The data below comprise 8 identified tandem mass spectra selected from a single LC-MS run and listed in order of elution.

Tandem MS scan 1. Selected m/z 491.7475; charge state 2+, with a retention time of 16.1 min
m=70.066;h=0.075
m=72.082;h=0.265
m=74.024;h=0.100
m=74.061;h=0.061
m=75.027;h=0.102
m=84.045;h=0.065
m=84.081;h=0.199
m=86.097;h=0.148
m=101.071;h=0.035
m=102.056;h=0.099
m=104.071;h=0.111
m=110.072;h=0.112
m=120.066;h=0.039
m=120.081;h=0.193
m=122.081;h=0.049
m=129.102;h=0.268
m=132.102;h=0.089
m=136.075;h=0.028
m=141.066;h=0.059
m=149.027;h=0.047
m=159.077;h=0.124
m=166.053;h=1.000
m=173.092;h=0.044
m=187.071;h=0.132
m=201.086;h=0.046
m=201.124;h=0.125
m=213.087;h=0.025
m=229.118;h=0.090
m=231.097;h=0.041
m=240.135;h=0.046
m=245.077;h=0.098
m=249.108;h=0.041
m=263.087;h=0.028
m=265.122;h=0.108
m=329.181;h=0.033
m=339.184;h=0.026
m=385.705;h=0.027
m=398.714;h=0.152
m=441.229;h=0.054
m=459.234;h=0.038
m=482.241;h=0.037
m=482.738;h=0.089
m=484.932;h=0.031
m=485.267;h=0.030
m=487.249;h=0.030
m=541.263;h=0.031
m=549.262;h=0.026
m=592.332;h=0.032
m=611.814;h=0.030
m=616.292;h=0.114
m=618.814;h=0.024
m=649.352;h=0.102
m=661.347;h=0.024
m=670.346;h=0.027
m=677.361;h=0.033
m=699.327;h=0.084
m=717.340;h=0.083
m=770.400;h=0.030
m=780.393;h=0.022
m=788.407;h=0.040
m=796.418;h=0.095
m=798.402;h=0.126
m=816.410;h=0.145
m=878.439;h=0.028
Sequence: GEFGSEKKT
Estimated probability: 98%
Ions assigned:
84.081	imm(K-NH3)
120.081	imm(F)
398.714	y7²⁺
187.071	b2
159.077	a2
649.352	y6
102.056	y1-H2O
796.418	y7
482.738	precursor-H2O²⁺
84.045	imm(E-H2O)
74.061	imm(T)
120.066	y1
592.332	y5

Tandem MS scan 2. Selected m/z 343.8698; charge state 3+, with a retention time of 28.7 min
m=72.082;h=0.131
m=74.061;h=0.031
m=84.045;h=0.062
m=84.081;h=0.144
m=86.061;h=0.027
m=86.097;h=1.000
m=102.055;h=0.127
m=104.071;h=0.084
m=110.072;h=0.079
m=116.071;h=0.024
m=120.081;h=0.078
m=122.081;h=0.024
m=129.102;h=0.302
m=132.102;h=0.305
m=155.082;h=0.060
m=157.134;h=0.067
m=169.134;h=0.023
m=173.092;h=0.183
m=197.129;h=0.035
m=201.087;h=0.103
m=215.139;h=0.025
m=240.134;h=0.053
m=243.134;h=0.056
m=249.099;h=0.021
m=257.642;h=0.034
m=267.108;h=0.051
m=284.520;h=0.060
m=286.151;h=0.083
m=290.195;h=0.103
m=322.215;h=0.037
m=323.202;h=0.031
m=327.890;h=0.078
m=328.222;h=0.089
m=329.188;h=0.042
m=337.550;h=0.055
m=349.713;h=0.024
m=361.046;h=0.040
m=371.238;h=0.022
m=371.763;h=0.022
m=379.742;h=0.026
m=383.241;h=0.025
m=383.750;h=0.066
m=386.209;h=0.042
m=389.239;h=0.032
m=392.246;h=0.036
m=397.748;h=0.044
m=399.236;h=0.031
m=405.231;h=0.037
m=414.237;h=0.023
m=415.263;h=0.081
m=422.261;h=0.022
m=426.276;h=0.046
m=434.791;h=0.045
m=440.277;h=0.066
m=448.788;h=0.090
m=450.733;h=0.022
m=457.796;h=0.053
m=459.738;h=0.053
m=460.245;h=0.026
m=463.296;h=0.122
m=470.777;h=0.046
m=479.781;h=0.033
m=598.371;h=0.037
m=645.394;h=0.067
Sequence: AEALKQKEL
Estimated probability: 99%
Ions assigned:
86.097	imm(L/I)
132.102	y1
173.092	a2
84.081	imm(K-NH3)
102.055	imm(E)
201.087	b2
415.263	y7²⁺
645.394	y5
84.045	imm(E-H2O)
243.134	y2-H2O
470.777	y8-H2O²⁺
479.781	y8²⁺
389.239	y3
323.202	y5²⁺
379.742	y6²⁺

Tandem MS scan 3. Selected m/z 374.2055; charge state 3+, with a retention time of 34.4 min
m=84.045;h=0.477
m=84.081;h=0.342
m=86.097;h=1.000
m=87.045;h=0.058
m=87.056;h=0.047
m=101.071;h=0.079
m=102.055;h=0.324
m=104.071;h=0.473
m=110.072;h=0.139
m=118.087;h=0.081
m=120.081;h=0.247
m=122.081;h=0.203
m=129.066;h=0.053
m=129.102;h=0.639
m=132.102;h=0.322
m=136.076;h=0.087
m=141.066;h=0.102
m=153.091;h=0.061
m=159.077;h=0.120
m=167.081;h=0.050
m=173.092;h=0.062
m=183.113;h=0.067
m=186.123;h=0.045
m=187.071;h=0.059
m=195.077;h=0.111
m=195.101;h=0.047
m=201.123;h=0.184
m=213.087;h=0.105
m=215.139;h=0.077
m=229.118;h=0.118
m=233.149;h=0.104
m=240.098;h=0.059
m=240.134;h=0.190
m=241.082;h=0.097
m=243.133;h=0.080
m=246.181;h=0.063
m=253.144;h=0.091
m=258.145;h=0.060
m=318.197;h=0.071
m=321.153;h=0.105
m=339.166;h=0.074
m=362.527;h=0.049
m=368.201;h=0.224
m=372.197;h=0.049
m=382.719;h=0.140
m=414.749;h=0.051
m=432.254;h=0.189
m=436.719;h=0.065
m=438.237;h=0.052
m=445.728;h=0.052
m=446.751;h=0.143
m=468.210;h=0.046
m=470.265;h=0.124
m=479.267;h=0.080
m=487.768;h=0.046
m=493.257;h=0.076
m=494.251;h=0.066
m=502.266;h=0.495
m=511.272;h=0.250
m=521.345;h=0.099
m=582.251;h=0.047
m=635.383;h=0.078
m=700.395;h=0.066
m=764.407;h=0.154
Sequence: QEVENFKKV
Estimated probability: 99%
Ions assigned:
502.266	b8²⁺
84.045	imm(E-H2O)
84.081	imm(K-NH3)
102.055	imm(E)
120.081	imm(F)
368.201	precursor-H2O³⁺
432.254	y7²⁺
382.719	y6²⁺
521.345	y4
241.082	b2-NH3
118.087	y1
101.071	a1
635.383	y5
493.257	b8-H2O²⁺
339.166	b3-H2O
318.197	y5²⁺
246.181	y2
240.098	b2-H2O
87.056	imm(N)
582.251	b5-H2O
468.210	b4-H2O
487.768	y8-H2O²⁺

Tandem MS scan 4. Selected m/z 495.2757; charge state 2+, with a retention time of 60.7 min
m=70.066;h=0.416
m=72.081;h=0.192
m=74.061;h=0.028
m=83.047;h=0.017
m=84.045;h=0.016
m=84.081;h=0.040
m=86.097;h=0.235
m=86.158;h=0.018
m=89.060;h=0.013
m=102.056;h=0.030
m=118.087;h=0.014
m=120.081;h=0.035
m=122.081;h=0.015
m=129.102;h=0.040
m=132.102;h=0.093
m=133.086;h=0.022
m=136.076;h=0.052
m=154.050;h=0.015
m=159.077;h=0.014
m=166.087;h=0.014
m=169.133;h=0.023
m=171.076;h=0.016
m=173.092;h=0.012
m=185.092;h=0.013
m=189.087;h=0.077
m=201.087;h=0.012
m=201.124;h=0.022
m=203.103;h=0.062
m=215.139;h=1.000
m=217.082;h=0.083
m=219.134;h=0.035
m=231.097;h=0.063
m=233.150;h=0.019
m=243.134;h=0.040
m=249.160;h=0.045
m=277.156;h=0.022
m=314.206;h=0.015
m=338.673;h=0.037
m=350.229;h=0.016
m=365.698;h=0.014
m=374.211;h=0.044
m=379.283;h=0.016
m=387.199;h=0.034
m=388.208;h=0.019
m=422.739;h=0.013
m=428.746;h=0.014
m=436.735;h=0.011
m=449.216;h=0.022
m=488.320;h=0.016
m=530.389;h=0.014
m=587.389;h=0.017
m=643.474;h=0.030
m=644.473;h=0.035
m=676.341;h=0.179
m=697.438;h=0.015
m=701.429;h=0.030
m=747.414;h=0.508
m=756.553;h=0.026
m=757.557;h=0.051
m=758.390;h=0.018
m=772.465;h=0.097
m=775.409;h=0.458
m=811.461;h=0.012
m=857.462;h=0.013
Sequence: YERINVPV
Estimated probability: 98%
Ions assigned:
215.139	y2
747.414	a6
775.409	b6
70.066	imm(P)
86.097	imm(L/I)
72.081	imm(V)
676.341	b5
136.076	imm(Y)
338.673	b5²⁺
102.056	imm(E)
449.216	b3
388.208	b6²⁺
758.390	b6-NH3
84.045	imm(E-H2O)
697.438	y6
314.206	y3
118.087	y1
436.735	b7²⁺

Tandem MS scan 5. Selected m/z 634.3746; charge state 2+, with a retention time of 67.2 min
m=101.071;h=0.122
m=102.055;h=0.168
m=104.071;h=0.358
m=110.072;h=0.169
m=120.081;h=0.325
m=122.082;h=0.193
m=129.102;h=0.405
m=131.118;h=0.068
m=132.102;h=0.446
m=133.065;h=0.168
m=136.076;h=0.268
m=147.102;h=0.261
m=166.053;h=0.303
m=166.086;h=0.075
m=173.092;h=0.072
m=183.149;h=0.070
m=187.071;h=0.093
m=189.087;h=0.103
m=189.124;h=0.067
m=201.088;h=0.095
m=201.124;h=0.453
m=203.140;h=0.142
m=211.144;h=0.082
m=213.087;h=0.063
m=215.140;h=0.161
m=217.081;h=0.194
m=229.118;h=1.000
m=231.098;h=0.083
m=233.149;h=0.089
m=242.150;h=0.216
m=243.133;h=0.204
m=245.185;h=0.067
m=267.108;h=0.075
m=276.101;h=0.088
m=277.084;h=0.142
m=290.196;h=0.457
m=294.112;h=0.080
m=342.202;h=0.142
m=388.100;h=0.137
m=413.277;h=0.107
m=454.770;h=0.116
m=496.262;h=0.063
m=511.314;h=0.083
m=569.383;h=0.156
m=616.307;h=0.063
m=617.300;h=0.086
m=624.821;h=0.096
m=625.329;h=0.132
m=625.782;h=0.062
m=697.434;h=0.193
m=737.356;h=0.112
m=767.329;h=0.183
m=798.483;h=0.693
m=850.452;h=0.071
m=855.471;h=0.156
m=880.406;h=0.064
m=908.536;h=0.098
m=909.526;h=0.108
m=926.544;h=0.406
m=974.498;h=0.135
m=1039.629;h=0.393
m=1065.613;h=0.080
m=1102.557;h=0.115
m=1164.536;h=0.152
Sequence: VELQTQRPIAL
Estimated probability: 99%
Ions assigned:
229.118	b2
798.483	y7
201.124	a2
132.102	y1
926.544	y8
1039.629	y9
242.150	int(LQ)
243.133	int(EL)
697.434	y6
102.055	imm(E)
215.140	int(EL-CO)
569.383	y5
855.471	b7
203.140	y2
342.202	b3
101.071	imm(Q)
454.770	y8-H2O²⁺
909.526	y8-NH3
413.277	y4
908.536	y8-H2O
511.314	y9-H2O²⁺
211.144	int(PI)
1065.613	b9
183.149	int(PI-CO)

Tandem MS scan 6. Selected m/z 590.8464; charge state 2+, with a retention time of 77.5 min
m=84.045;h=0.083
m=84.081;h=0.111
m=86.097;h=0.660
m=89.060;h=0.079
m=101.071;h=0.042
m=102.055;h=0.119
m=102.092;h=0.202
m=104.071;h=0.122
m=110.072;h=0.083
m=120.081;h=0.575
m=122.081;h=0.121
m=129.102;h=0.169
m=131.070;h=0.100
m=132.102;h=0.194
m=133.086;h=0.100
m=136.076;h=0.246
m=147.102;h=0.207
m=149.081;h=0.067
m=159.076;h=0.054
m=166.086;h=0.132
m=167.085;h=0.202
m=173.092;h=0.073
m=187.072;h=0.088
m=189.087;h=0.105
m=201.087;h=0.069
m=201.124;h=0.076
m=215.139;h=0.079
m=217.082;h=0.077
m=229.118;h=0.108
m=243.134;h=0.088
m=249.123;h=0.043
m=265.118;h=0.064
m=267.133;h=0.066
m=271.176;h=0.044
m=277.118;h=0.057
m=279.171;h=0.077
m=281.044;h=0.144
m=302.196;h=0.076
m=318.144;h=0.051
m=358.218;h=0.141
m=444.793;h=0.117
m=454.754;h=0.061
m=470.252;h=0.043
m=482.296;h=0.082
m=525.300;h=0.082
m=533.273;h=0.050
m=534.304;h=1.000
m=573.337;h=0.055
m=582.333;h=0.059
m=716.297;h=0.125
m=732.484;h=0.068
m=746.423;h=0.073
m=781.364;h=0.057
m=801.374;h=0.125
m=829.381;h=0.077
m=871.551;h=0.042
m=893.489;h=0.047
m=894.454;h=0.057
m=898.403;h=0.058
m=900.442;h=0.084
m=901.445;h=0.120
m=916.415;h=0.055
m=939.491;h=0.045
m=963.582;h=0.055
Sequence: YERAIIFRL
Estimated probability: 99%
Ions assigned:
86.097	imm(L/I)
120.081	imm(F)
136.076	imm(Y)
132.102	y1
102.055	imm(E)
444.793	y7²⁺
84.045	imm(E-H2O)
525.300	b8²⁺
746.423	b6
732.484	y6
265.118	a2
582.333	precursor-NH3²⁺
893.489	b7
271.176	y2-NH3
871.551	y7-NH3

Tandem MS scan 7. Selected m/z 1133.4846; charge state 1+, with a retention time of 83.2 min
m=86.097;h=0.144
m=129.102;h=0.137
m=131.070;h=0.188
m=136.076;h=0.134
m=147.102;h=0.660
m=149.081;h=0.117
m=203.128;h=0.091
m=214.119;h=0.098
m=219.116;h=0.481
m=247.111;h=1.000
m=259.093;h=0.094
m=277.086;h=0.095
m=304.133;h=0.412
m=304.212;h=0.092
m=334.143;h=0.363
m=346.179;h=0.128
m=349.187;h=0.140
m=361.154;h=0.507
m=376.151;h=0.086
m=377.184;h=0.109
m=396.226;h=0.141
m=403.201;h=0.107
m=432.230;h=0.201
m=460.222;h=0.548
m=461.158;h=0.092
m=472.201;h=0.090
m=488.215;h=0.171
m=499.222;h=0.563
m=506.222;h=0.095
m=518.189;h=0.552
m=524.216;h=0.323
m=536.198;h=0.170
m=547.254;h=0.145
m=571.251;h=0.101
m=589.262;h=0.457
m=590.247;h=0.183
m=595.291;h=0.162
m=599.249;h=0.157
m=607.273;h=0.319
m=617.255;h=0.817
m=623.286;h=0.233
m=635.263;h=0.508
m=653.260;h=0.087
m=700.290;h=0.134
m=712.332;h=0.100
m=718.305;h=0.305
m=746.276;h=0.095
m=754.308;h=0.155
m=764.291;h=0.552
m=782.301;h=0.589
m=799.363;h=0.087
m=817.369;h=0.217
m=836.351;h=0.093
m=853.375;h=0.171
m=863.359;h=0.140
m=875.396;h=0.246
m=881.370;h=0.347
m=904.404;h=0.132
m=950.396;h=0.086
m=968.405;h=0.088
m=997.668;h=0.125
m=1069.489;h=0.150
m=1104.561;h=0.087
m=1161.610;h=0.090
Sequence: EEYGGVM[Oxidation]VSF
Estimated probability: 99%
Ions assigned:
617.255	b6-H2O
782.301	b7
499.222	y4
518.189	b5-H2O
764.291	b7-H2O
635.263	b6
361.154	int(GGVM[Oxidation])
304.133	int(GVM[Oxidation])
334.143	int(M[Oxidation]VS)
881.370	b8
607.273	a6
718.305	b7-CH4SO
875.396	y8
817.369	b8-CH4SO
853.375	a8
536.198	b5
754.308	a7
1069.489	precursor-CH4SO
863.359	b8-H2O
136.076	imm(Y)
904.404	b9-CH4SO
346.179	int(VM[Oxidation]V)
377.184	int(YGGV)
403.201	int(GVM[Oxidation]V)
712.332	y7
214.119	int(GGV)
259.093	b2
968.405	b9
950.396	b9-H2O

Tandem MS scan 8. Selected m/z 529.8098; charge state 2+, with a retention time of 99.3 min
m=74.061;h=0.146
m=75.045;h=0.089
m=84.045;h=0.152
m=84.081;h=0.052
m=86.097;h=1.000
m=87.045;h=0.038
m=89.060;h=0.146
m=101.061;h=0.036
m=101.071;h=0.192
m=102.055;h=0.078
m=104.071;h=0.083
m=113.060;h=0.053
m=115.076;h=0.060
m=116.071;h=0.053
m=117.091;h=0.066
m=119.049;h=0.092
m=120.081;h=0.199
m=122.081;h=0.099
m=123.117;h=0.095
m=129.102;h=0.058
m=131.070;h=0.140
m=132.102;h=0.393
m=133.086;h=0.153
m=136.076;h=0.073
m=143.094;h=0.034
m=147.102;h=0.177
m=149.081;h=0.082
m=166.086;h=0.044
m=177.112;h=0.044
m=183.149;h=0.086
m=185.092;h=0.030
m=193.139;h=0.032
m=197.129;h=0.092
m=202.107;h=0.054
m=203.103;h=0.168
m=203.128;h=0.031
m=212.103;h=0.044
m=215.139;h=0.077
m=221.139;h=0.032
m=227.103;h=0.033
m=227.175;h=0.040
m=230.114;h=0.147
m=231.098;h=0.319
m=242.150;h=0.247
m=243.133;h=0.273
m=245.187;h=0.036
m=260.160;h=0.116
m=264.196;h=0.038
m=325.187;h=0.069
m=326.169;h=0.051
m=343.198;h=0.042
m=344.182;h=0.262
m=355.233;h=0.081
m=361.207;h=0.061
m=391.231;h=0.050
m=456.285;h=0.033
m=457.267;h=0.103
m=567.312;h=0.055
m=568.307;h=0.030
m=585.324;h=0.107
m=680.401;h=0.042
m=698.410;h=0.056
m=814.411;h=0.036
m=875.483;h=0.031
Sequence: TELLQLTQL
Estimated probability: 99%
Ions assigned:
86.097	imm(L/I)
132.102	y1
231.098	b2
243.133	y2-NH3
344.182	b3
242.150	y2-H2O
101.071	imm(Q)
203.103	a2
84.045	imm(E-H2O)
230.114	int(TQ)
74.061	a1
260.160	y2
585.324	b5
457.267	b4
197.129	int(LT-H2O)
355.233	int(LLQ)
102.055	imm(E)
215.139	int(LT)
361.207	y3
698.410	b6
567.312	b5-H2O
326.169	b3-H2O
212.103	int(TQ-H2O)
343.198	y3-H2O
680.401	b6-H2O
227.175	int(LL)
456.285	y4-H2O

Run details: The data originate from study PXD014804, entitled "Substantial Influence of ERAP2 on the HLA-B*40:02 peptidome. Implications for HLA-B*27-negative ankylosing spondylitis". Taxon: Homo sapiens. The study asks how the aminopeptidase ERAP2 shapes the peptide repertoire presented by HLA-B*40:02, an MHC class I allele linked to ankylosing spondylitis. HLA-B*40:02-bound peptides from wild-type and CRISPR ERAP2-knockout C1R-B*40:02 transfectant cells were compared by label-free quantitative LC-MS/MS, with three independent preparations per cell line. Conditions of this sample: strain: HMy2.C1R transfected with HLA-B*40:02; material: B lymphoblastoid cells; extract: HLA class I-bound peptides (W6/32 immunoaffinity, acid elution). Protease treatment was omitted before the peptides were measured. Instrument: Q Exactive; fragmentation: HCD.